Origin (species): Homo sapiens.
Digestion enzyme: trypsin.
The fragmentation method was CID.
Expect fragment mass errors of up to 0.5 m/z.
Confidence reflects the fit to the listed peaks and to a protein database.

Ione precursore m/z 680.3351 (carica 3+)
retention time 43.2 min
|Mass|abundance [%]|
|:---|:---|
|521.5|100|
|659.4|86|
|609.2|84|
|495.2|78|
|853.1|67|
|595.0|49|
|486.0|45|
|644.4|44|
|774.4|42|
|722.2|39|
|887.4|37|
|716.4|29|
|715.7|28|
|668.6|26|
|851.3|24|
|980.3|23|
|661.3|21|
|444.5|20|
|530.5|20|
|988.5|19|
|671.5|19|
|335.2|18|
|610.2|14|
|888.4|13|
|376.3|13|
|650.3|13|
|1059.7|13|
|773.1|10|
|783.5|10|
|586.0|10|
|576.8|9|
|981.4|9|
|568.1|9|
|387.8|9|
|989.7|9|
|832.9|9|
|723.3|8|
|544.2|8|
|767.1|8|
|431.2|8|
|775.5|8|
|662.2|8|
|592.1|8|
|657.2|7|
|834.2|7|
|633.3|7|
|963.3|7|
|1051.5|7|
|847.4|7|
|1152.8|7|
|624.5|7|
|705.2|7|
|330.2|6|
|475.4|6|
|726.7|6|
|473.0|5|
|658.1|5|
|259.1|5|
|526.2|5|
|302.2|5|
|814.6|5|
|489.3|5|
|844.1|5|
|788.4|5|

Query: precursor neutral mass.
2037.983 Da = 3 × (m/z − 1.00728).

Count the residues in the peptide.
It has 15 residues.

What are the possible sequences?
(tmt)-C(cam)GTIILTAEELNC(cam)C(cam)R [99%]

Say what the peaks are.
335.2 is y2, 387.8 is b5++, 444.5 is b6++, 486.0 is b7-H2O++, 495.2 is y3, 521.5 is b8-H2O++, 526.2 is y8++, 530.5 is b8++, 576.8 is y9++, 586.0 is b9-H2O++, 592.1 is y4-NH3, 595.0 is b9++, 609.2 is y4, 610.2 is y4 13C, 650.3 is b10-H2O++, 659.4 is b10++, 661.3 is b4, 662.2 is b4 13C, 705.2 is y5-NH3, 715.7 is b11++, 722.2 is y5, 723.3 is y5 13C, 773.1 is b12++, 774.4 is b5, 775.5 is b5 13C, 834.2 is y6-NH3, 851.3 is y6, 853.1 is b13++, 887.4 is b6, 888.4 is b6 13C, 963.3 is y7-NH3, 980.3 is y7, 981.4 is y7 13C, 988.5 is b7, 989.7 is b7 13C, 1051.5 is y8, 1059.7 is b8